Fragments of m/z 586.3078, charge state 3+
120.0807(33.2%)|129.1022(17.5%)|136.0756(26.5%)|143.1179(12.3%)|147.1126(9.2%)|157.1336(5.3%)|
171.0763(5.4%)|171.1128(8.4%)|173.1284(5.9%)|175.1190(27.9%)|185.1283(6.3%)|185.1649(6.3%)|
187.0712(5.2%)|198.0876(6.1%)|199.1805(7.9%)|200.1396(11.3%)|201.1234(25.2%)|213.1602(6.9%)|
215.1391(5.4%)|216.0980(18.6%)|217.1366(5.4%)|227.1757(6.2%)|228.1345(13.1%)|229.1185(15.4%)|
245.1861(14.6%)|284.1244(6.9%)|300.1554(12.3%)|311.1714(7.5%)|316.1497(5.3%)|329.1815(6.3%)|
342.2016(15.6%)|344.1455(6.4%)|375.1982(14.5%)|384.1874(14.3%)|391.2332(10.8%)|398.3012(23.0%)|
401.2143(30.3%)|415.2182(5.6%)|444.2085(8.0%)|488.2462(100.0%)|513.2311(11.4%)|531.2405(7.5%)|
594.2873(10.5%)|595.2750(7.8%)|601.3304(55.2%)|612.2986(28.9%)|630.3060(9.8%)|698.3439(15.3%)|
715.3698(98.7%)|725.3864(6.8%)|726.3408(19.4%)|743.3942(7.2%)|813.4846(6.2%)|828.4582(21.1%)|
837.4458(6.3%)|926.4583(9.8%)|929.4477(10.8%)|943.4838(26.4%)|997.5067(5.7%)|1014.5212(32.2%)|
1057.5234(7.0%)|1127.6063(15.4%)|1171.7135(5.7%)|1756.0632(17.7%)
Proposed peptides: {"NTIDSVLADINISPER": "high"}
PTMs: none
Cleavages seen: 13 of 15
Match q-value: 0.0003
Measured neutral mass: 1755.902 Da
Stretches of unproven order: N1-T2, P14-E15
Marked peaks: 175.12 (y_1 +R), 401.21 (y_3 +PE), 488.25 (y_4 +S), 601.33 (y_5 +I), 715.37 (y_6 +N), 828.46 (y_7 +I), 943.48 (y_8 +D), 1014.52 (y_9 +A), 1127.61 (y_10 +L), 216.10 (b_2 +NT), 329.18 (b_3 +I), 444.21 (b_4 +D), 531.24 (b_5 +S), 630.31 (b_6 +V), 743.39 (b_7 +L), 384.19 (y_3-NH3), 698.34 (y_6-NH3), 926.46 (y_8-NH3), 198.09 (b_2-H2O), 311.17 (b_3-H2O), 513.23 (b_5-H2O), 612.30 (b_6-H2O), 725.39 (b_7-H2O), 157.13 (int. LA-CO), 173.13 (int. IS-CO), 185.13 (int. LA), 185.16 (int. VL-CO), 187.07 (int. AD), 200.14 (int. IN-CO), 201.12 (int. IS), 213.16 (int. VL), 215.14 (int. TI), 228.13 (int. IN), 229.12 (int. ID), 300.16 (int. LAD), 316.15 (int. IDS), 415.22 (int. IDSV)

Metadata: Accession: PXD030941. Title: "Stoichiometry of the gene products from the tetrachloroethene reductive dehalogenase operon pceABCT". Cleaved with trypsin. Acquisition instrument: Orbitrap Exploris 480.